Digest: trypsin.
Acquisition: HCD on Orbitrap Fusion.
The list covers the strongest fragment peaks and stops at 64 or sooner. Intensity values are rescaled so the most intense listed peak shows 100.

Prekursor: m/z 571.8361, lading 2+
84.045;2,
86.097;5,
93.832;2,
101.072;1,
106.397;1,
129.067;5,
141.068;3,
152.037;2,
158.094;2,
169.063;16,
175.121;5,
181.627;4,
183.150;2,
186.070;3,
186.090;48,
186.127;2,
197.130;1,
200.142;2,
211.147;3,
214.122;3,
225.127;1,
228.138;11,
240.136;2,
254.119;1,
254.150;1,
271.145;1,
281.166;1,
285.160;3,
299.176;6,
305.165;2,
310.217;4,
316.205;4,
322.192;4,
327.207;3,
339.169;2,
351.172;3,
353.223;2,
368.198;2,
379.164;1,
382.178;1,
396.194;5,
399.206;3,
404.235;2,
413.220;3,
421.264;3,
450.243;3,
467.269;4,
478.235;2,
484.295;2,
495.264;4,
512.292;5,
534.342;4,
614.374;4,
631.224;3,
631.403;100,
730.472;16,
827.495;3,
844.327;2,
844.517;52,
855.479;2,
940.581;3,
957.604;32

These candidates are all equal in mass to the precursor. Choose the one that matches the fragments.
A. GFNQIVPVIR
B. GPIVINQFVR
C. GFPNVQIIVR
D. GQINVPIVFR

(D)
Tally of matched b and y ions: 2 for A, 2 for B, 2 for C and 12 for D.

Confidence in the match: confident
Marked peaks: 175.121 = y1, 322.192 = y2, 421.264 = y3, 631.403 = y5, 316.205 = y5^2, 730.472 = y6, 844.517 = y7, 957.604 = y8, 186.090 = b2, 299.176 = b3, 413.220 = b4, 512.292 = b5, 305.165 = y2-NH3, 404.235 = y3-NH3, 614.374 = y5-NH3, 827.495 = y7-NH3, 940.581 = y8-NH3, 169.063 = b2-NH3, 281.166 = b3-H2O, 396.194 = b4-NH3, 495.264 = b5-NH3, 158.094 = a2, 484.295 = a5, 183.150 = internal-PI-CO, 186.127 = internal-NV-CO, 197.130 = internal-VP, 200.142 = internal-IN-CO, 211.147 = internal-PI, 214.122 = internal-NV, 228.138 = internal-IN, 310.217 = internal-VPI, 327.207 = internal-INV, 84.045 = imm Q-NH3, 86.097 = imm L/I, 101.072 = imm Q